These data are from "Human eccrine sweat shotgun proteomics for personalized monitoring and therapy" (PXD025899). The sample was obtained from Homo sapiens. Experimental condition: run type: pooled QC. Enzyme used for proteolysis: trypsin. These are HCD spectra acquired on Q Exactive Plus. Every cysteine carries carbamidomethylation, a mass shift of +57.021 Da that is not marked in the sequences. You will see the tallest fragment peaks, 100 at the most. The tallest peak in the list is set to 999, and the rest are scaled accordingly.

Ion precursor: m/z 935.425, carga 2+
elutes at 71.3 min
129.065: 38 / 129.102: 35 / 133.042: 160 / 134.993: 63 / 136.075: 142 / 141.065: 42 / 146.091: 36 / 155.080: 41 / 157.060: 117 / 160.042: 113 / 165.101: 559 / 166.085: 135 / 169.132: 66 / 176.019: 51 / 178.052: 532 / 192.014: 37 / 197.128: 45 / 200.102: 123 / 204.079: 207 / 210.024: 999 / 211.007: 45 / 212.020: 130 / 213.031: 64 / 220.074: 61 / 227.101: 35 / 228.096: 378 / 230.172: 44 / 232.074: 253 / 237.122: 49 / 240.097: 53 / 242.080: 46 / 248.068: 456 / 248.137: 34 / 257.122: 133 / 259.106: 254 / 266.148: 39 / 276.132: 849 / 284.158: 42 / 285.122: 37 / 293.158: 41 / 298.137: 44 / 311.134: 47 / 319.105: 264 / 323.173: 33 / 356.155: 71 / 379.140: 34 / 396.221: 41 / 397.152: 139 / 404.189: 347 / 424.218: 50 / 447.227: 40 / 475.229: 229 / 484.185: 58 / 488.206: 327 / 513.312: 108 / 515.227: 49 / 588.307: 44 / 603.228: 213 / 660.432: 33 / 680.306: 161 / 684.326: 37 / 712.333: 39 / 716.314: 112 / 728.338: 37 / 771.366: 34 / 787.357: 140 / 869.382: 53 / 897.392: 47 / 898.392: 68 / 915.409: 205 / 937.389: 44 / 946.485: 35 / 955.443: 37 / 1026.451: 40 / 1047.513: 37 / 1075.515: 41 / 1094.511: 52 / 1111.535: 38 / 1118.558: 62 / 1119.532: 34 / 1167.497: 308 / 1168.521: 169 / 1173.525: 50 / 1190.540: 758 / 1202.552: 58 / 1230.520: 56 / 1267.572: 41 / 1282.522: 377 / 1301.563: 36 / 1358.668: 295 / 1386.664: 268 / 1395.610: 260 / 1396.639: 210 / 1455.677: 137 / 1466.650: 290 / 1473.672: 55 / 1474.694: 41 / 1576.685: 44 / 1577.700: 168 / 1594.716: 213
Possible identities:
  FQQAIDSREDPVSCAF, 0.99
PTMs: only the fixed ones
Monoisotopic mass: 1868.8363 Da
Backbone bonds with an ion: 12 of 15
Protein match: Caspase-14 (CASP14, P31944)
Protein positions: 68-83
Species: Homo sapiens
Neutral mass: 1868.835 Da
Cleavage: one end was not made by the enzyme
Peak assignments:
166.085	y1
237.122	y2
397.152	y3
484.185	y4
680.306	y6
1167.497	y10
1282.522	y11
1395.610	y12
1466.650	y13
1594.716	y14
276.132	b2
404.189	b3
475.229	b4
588.307	b5
946.485	b8
1075.515	b9
1190.540	b10
1386.664	b12
1473.672	b13
379.140	y3-H2O
1576.685	y14-H2O
1577.700	y14-NH3
259.106	b2-NH3
1173.525	b10-NH3
1455.677	b13-H2O
728.338	b13-H2O(2+)
248.137	a2
1047.513	a9
1358.668	a12
266.148	internal PVS-H2O
284.158	internal PVS
319.105	internal SCA
488.206	internal DSRE
515.227	internal PVSCA
133.042	imm. C(cam)